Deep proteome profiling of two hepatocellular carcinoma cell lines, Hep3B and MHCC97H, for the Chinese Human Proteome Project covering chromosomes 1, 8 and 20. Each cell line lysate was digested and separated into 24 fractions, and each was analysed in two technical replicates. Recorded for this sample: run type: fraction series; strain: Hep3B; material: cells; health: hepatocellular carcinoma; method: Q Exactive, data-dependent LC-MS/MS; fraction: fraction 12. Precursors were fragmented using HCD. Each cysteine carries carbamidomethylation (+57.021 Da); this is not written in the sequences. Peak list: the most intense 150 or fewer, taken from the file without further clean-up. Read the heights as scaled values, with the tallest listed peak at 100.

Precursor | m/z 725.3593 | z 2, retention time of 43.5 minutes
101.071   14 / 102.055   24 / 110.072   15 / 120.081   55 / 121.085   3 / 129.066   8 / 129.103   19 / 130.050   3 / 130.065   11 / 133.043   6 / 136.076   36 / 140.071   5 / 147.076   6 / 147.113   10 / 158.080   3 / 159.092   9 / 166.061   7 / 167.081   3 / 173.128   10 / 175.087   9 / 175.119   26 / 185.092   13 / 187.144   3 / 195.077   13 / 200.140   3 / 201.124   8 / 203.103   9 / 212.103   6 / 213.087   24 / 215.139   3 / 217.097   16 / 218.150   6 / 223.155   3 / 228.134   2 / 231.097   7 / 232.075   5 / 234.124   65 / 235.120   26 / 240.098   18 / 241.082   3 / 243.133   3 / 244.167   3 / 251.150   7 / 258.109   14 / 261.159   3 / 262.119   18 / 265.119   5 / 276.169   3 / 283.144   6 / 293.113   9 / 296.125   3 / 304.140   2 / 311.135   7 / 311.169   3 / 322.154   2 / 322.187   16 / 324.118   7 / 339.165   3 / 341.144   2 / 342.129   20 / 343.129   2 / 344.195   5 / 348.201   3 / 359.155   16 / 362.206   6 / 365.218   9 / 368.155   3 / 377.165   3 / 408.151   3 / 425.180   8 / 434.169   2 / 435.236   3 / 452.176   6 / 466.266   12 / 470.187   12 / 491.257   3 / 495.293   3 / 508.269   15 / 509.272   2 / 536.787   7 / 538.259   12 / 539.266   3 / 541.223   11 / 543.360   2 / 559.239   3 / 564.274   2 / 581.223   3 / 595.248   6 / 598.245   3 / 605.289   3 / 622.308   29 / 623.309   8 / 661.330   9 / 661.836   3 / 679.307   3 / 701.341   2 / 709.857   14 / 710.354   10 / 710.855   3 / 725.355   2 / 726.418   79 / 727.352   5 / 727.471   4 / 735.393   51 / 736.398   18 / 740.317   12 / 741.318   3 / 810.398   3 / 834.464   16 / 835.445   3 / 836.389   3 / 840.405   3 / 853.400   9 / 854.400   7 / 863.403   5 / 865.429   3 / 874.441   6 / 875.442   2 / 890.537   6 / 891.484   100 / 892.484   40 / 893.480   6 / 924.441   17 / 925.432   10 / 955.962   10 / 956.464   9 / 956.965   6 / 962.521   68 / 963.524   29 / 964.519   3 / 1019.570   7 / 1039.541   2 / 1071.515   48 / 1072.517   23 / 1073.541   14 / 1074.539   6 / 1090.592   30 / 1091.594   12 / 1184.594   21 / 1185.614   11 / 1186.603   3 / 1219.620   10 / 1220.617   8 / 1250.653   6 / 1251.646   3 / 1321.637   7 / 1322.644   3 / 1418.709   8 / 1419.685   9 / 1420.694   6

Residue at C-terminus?
The residue is arginine (R).

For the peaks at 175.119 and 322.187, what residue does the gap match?
Subtraction gives 147.068, which matches the residue mass of phenylalanine (F) (147.068).

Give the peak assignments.
y1 +R = 175.119 | y2 +F = 322.187 | y3 +W = 508.269 | y4 +N = 622.308 | y5 +L = 735.393 | y6 +V = 834.464 | y7 +G = 891.484 | y8 +A = 962.521 | y9 +Q = 1090.592 | y10 +E = 1219.620 | b2 +ET = 231.097 | b5 +EQA = 559.239 | y4-NH3 = 605.289 | y9-NH3 = 1073.541 | b2-H2O = 213.087 | b3-H2O = 342.129 | b4-H2O = 470.187 | b5-H2O = 541.223 | b6-H2O = 598.245 | b8-H2O = 810.398 | b9-H2O = 924.441 | b9-NH3 = 925.432 | a1 = 102.055 | a2 = 203.103 | precursor++ = 725.355 | internal AG = 129.066 | internal LN-CO = 200.140 | internal LN = 228.134 | internal EQ-H2O = 240.098 | internal EQ = 258.109 | internal TEQ-H2O = 341.144 | internal TEQ = 359.155 | imm. Q = 101.071 | imm. F = 120.081 | imm. W = 159.092 | imm. F iso1 = 121.085 | b3-H2O iso1 = 343.129 | y3 iso1 = 509.272 | y4 iso1 = 623.309 | y5 iso1 = 736.398 | y7 iso1 = 892.484 | y7 iso2 = 893.480 | y8 iso1 = 963.524 | y8 iso2 = 964.519 | y9-NH3 iso1 = 1074.539 | y9 iso1 = 1091.594 | y10 iso1 = 1220.617

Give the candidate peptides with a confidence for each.
ETEQAGVLNWFR 0.99